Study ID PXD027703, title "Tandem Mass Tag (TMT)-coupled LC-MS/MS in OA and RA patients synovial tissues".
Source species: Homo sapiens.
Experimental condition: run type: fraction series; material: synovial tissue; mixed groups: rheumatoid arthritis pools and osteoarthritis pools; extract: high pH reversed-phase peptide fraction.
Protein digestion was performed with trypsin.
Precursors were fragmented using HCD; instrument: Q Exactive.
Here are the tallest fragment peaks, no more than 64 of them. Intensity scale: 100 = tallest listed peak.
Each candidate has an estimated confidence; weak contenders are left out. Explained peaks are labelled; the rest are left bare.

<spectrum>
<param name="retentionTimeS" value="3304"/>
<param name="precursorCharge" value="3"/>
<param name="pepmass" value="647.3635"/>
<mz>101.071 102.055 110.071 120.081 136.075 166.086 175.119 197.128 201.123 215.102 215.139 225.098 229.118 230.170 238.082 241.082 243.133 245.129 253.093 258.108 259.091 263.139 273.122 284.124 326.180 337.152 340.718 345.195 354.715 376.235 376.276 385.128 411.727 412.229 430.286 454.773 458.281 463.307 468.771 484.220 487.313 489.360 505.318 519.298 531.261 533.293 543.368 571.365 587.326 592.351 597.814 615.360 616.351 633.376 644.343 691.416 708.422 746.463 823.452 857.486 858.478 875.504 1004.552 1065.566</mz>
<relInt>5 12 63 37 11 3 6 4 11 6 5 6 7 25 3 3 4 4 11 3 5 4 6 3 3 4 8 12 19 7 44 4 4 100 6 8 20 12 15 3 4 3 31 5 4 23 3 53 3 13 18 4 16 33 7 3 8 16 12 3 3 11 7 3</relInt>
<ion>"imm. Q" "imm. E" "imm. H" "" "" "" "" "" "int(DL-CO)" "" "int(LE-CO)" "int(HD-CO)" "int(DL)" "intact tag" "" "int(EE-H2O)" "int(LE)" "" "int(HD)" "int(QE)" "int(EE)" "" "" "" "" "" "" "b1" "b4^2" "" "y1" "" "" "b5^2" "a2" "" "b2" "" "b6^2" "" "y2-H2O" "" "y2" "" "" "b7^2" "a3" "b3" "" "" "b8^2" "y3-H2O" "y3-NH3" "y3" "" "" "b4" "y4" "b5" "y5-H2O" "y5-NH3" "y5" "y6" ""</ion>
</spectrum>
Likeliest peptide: (tmt)-DILHDLEEIQEK(tmt)
Match confidence: high
Molecular formula: C80[13C]8H144N18[15N]2O28
Precursor mass error: +1.0 ppm
Bond coverage: 11 of 11
Source protein: E3 ubiquitin-protein ligase RNF135 (RNF135, Q8IUD6)
Residues: 199-210
Measured neutral mass: 1939.069 Da
Order taken from the database: none